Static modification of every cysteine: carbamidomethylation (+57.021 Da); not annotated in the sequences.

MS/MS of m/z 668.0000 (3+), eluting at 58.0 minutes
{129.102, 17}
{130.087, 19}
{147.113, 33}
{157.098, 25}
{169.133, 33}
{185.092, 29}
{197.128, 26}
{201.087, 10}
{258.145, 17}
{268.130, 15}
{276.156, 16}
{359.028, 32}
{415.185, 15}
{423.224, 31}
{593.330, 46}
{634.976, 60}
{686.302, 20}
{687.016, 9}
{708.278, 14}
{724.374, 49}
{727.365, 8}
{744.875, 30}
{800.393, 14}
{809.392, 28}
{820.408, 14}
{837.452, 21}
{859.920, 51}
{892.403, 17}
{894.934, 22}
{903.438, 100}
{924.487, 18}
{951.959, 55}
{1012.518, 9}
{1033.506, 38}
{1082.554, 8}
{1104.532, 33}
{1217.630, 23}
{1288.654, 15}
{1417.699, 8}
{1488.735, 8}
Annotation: none
Best candidate: unknown

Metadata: Species sampled: Homo sapiens. Sample details: material: lens fiber cells; extract: urea-insoluble fraction. Digestion enzyme: trypsin. Which instrument and fragmentation? Q Exactive and HCD.